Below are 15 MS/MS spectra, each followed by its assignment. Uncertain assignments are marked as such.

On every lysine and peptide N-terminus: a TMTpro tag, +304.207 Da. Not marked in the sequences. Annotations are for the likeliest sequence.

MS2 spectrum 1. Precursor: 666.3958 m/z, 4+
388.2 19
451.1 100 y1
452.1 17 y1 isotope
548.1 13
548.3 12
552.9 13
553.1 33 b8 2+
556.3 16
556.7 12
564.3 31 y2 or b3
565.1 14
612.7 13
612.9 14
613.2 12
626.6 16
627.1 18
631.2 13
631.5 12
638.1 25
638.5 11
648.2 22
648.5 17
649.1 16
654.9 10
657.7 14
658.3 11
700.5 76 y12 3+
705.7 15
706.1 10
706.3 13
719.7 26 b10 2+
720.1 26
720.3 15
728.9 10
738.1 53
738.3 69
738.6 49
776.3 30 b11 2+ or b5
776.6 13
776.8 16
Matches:
#1 TGTLVEEAFWIDKIK, 90%
Share of listed intensity explained: 34%; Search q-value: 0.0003

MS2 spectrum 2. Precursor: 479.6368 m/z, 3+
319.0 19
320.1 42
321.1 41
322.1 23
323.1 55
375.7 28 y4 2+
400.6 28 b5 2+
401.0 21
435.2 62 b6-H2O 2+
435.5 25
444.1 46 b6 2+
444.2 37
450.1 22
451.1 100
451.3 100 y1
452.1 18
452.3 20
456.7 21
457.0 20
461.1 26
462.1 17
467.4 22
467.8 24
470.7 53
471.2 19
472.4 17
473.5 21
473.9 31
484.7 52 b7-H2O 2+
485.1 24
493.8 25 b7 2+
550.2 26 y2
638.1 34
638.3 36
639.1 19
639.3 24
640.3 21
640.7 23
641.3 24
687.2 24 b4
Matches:
#1 GEPVISVK, 90%
Share of listed intensity explained: 30%; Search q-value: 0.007

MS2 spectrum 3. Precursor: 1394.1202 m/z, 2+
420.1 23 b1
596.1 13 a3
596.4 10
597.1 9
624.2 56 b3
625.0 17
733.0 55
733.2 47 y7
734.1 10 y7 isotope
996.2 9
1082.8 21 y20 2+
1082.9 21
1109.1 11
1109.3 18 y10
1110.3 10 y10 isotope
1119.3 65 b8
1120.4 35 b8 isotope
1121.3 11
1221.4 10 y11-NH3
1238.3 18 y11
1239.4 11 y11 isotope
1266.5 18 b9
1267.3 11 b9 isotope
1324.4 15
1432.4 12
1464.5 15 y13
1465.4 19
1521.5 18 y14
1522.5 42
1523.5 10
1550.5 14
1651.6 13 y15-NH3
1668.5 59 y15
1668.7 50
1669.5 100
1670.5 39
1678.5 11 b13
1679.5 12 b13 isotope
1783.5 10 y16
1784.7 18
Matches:
#1 DGFPGPEDFGPEENFDASEEAAR, 90%
Share of listed intensity explained: 52%; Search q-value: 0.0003

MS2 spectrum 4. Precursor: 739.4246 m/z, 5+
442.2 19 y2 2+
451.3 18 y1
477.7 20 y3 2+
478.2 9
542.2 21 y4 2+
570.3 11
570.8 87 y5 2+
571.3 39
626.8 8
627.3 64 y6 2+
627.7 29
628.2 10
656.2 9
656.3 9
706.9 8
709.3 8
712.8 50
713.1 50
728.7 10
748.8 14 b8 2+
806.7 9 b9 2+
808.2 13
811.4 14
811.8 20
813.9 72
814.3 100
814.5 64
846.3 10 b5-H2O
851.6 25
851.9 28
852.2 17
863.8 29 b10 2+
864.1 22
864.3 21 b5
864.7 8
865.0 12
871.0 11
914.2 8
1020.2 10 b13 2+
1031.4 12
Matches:
#1 NGFIQSLKDDPSQSTNVLGEAKK, 99%
Share of listed intensity explained: 32%; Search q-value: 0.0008

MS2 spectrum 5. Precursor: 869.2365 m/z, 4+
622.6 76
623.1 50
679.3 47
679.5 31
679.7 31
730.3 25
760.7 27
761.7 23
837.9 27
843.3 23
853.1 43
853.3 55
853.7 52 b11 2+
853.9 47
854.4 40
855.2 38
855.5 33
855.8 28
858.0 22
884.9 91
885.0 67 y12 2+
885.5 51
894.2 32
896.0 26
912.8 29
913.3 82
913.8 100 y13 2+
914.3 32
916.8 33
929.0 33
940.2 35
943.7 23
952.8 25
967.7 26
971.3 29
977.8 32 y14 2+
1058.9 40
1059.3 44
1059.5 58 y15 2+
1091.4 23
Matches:
#1 FPQYLQYLYQGPIVLNPWDQVKR, 60%

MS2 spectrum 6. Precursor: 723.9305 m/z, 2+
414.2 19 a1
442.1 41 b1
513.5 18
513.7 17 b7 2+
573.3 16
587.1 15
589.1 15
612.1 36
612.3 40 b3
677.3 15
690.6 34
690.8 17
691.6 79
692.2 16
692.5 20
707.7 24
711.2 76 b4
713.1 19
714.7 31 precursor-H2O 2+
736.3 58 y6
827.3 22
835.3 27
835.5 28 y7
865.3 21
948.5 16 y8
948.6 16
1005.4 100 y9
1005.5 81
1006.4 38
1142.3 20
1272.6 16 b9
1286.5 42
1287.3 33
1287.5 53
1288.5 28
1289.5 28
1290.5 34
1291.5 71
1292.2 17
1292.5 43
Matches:
#1 HGLVPFAFVR, 99%
Share of listed intensity explained: 33%; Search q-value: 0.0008

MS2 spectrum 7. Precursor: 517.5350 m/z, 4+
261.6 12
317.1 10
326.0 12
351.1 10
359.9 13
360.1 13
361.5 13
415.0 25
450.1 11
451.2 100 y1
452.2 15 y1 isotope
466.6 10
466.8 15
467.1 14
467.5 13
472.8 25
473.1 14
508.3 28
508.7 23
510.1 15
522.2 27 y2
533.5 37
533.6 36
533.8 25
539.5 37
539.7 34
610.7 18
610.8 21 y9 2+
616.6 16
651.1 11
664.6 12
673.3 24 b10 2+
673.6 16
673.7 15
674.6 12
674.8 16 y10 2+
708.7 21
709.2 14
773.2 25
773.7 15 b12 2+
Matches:
#1 DDPSQSANLLAEAK, 90%
Share of listed intensity explained: 27%; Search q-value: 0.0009

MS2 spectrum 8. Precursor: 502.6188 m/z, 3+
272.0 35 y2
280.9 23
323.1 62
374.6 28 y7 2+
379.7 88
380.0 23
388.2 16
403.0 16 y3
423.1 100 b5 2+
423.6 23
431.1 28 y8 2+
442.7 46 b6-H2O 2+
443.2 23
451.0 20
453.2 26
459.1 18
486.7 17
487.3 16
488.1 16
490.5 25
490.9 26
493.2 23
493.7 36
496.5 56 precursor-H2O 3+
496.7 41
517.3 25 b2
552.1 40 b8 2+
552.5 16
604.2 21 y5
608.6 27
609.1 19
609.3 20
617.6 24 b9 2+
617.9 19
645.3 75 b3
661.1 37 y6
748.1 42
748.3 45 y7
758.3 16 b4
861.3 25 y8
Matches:
#1 IVQISGNSMPR, 99%
Share of listed intensity explained: 48%; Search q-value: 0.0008

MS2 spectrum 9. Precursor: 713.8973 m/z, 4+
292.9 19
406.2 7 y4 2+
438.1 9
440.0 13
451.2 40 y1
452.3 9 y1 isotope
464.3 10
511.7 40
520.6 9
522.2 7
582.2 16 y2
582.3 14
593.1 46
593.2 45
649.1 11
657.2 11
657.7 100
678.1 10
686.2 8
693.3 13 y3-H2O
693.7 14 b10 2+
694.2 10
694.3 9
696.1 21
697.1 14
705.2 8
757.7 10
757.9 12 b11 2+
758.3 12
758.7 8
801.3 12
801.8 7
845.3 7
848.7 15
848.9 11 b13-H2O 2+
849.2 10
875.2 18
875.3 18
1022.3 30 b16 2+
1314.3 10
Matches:
#1 QAIQLSIEQAQTVAEQVEMK, 60%

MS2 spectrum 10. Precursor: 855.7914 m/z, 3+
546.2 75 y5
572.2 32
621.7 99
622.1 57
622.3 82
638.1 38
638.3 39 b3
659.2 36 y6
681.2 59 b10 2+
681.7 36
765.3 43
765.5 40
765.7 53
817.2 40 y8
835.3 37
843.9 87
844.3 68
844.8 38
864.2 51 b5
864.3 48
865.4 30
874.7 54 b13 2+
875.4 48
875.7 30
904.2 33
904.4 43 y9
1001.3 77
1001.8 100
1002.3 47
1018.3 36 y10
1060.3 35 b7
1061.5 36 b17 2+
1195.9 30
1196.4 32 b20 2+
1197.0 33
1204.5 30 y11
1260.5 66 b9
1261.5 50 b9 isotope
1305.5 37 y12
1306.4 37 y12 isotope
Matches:
#1 GYLPEPVTVTWNSGTLTNGVR, 99%
Share of listed intensity explained: 39%; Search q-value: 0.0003

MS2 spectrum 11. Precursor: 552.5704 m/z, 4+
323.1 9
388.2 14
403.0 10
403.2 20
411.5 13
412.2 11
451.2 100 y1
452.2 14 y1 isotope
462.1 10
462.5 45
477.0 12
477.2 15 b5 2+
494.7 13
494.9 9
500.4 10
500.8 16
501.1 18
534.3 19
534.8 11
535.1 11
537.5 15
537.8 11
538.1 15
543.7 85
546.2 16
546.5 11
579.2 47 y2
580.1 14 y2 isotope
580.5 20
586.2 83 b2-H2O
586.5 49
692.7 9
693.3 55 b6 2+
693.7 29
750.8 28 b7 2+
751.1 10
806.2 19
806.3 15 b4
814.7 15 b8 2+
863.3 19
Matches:
#1 LWSDFKDQQK, 95%
Share of listed intensity explained: 41%; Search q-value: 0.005

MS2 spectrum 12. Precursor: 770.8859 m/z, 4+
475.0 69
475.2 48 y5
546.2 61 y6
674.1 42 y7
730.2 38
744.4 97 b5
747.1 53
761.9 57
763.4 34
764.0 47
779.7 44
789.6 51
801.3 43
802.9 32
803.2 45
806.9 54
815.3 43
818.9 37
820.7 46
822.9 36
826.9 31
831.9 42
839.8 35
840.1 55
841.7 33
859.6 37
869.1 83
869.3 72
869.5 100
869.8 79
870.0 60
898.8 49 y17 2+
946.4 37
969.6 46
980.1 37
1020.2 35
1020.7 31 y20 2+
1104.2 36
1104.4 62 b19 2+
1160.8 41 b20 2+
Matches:
#1 ATAPVPTVGEGYGYGHESELSQASAAAR, 90%
Share of listed intensity explained: 22%; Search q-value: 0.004

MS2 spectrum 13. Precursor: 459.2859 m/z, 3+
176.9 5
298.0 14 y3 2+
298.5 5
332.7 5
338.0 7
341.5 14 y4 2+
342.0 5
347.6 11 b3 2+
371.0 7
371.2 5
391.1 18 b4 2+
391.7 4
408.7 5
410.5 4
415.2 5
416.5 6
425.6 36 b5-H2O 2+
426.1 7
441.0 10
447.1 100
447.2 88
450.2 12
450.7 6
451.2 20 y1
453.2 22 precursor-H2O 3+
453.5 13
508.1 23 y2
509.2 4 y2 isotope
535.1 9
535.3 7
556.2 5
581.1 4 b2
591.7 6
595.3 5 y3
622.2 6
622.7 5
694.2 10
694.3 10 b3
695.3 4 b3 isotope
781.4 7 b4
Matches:
#1 YILSSGK, 99%
Share of listed intensity explained: 36%; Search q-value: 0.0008

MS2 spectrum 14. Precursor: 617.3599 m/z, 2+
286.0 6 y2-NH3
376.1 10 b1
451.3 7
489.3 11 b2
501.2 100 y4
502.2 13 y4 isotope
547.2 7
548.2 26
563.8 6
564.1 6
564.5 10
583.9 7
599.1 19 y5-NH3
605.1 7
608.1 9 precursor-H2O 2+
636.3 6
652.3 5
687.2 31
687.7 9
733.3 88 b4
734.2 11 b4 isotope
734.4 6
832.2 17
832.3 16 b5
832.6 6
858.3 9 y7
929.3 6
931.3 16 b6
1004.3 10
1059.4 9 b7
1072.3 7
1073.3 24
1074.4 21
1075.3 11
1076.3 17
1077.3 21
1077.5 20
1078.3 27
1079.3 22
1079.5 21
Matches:
#1 ALEDVVQR, 98%
Share of listed intensity explained: 47%; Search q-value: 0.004

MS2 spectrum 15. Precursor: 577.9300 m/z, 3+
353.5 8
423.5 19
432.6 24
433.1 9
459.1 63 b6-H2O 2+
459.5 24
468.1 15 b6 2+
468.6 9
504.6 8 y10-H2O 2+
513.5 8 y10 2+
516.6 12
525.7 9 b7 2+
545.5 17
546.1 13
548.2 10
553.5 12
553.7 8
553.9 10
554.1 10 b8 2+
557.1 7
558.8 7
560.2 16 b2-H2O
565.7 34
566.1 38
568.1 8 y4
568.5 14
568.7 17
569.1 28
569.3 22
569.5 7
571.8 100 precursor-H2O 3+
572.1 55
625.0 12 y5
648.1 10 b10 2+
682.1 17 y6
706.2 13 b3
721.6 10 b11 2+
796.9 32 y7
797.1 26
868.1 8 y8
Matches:
#1 SWQGTADGGMM[+15.9949]DR, 75%
#2 SWQGTADGGM[+15.9949]MDR, 25%
The doubt is over which residue is modified.

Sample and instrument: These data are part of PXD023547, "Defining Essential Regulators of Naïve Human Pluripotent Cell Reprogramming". Sample from Homo sapiens. Conditions of this sample: material: pluripotent stem cell chromatin; extract: anti-PCGF3+5 chromatin immunoprecipitation (RIME). The proteins underwent trypsin digestion. Acquisition: CID on Orbitrap Fusion Lumos. Fragment m/z values are accurate only to about 0.5.